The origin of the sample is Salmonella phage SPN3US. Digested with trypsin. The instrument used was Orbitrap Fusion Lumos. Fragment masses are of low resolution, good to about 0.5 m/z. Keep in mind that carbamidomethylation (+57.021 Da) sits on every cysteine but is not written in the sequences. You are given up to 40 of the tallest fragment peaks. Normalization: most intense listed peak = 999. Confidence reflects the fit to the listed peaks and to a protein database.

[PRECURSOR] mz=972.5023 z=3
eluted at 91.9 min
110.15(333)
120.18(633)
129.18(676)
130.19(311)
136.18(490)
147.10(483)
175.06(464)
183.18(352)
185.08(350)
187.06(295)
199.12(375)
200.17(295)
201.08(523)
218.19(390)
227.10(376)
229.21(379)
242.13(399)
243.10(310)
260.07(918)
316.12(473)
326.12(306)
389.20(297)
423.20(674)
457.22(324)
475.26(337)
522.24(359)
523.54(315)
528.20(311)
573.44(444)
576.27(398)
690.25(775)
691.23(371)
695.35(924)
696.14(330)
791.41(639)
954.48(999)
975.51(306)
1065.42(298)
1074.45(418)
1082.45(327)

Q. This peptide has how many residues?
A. A total of 27 residues.

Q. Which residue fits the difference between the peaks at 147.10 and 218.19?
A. The interval measures 71.09 and matches alanine (A), residue mass 71.04.

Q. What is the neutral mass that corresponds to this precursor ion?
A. 2914.485 Da, found by subtracting 1.00728 from the m/z and multiplying the difference by 3.

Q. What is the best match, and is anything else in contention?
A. MQYVKPEVVAEDLAFLQYTGGTTGVAK
Assignment confidence: confident, 99%

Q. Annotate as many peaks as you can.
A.
m/z 147.10: y1
m/z 218.19: y2
m/z 475.26: y5
m/z 576.27: y6
m/z 690.25: y8
m/z 791.41: y9
m/z 954.48: y10
m/z 1082.45: y11
m/z 260.07: b2
m/z 423.20: b3
m/z 522.24: b4
m/z 975.51: b8
m/z 1074.45: b9
m/z 573.44: b10²⁺
m/z 695.35: b12²⁺
m/z 1065.42: y11-NH3
m/z 242.13: b2-H2O
m/z 120.18: Imm-F
m/z 136.18: Imm-Y
m/z 691.23: y8 iso1

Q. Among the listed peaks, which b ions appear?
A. b2, b3, b4, b8, b9, b10 and b12.

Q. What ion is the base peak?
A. That's y10 at m/z 954.48, in other words the last 10 residues (YTGGTTGVAK), charge 1+.

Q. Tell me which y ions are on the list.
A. y1, y2, y5, y6, y8, y9, y10 and y11.